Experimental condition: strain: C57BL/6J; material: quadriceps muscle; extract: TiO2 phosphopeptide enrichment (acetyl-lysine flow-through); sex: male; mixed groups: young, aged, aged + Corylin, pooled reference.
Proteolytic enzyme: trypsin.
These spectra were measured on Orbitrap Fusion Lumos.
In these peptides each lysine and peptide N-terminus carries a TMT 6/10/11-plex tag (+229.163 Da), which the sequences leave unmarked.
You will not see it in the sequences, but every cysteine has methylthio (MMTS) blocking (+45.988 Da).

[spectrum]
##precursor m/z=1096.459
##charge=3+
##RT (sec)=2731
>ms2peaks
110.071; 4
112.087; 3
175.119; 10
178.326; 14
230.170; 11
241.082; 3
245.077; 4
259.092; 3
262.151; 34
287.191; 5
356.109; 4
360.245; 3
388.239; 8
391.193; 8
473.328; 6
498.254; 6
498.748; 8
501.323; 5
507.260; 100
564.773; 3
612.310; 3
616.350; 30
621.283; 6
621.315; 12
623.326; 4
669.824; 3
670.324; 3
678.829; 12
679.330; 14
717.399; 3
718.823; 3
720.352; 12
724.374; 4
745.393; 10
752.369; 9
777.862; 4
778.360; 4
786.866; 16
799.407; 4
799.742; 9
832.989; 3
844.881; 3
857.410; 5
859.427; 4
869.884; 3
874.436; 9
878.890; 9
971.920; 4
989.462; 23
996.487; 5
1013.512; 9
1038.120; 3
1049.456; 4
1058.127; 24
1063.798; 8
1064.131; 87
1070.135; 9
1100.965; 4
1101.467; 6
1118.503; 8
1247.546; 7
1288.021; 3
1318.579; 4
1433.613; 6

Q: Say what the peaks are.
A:
- 175.119: y(1)+ +R
- 262.151: y(2)+ +S
- 391.193: y(3)+ +E
- 621.283: y(5)+ +TE
- 720.352: y(6)+ +V
- 1013.512: y(8)+ +HR
- 507.260: y(8)++
- 564.773: y(9)++ +D
- 621.315: y(10)++ +I
- 678.829: y(11)++ +D
- 786.866: y(13)++ +TD
- 287.191: b(1)+ +G
- 388.239: b(2)+ +T
- 501.323: b(3)+ +L
- 616.350: b(4)+ +D
- 745.393: b(5)+ +E
- 874.436: b(6)+ +E
- 989.462: b(7)+ +D
- 1118.503: b(8)+ +E
- 1247.546: b(9)+ +E
- 1318.579: b(10)+ +A
- 1433.613: b(11)+ +D
- 859.427: y(7)-NH3+
- 996.487: y(8)-NH3+
- 498.254: y(8)-H2O++
- 498.748: y(8)-NH3++
- 612.310: y(10)-H2O++
- 669.824: y(11)-H2O++
- 777.862: y(13)-H2O++
- 778.360: y(13)-NH3++
- 878.890: y(15)-H3PO4++
- 971.920: y(17)-H3PO4++
- 1100.965: y(19)-H3PO4++
- 360.245: a(2)+
- 473.328: a(3)+
- 717.399: a(5)+
- 1063.798: precursor-H3PO4+++
- 241.082: internal EE-H2O
- 245.077: internal DE
- 259.092: internal EE
- 110.071: immonium H
- 112.087: immonium R-NH3
- 230.170: whole tag
- 670.324: y(11)-H2O++ 13C
- 679.330: y(11)++ 13C
- 1101.467: y(19)-H3PO4++ 13C

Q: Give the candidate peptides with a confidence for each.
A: GTLDEEDEEADS(+79.97)DTDDIDHRVTEESR (0.90); GTLDEEDEEADSDT(+79.97)DDIDHRVTEESR (0.10)

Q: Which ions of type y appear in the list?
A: y1, y2, y3, y5, y6, y8, y9, y10, y11 and y13.

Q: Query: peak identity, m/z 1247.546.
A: m/z 1247.546 represents b(9)+, namely the first 9 residues (GTLDEEDEE), charge 1+.

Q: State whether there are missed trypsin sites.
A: missed=1; after R20.